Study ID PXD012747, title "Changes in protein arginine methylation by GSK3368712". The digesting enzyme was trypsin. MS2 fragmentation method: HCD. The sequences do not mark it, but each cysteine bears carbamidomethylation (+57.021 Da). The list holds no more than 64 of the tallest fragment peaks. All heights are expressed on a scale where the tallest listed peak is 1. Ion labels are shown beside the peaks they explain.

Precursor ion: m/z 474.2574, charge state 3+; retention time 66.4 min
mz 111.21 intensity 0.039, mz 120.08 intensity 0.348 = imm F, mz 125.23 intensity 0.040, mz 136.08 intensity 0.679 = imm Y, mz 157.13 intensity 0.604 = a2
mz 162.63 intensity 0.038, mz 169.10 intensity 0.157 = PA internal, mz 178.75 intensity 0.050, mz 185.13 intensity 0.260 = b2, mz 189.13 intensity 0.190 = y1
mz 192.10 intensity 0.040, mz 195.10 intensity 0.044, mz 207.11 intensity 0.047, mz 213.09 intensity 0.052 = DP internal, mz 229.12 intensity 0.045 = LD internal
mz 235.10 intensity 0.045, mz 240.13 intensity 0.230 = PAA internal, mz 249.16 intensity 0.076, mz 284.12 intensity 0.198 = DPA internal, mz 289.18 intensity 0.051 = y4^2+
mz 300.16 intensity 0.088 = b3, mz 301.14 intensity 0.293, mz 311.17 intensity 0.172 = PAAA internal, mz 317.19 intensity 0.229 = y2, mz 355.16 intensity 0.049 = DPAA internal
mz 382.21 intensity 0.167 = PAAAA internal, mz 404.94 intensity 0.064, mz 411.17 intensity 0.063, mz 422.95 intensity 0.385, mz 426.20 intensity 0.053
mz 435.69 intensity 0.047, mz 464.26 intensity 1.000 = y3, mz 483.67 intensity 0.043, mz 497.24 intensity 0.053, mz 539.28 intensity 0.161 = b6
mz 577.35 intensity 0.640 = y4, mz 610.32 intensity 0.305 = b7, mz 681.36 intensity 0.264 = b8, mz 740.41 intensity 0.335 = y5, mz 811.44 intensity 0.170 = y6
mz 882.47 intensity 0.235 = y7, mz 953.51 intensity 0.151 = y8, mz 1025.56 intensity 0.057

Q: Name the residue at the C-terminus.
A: R = arginine.

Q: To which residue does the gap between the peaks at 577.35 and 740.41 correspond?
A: Subtraction gives 163.06, which matches the residue mass of tyrosine (Y) (163.06).

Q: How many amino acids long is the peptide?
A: Peptide length = 13 residues.

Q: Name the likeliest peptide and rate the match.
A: ALDPAAAAYLFQR(me) (near certain, 99%)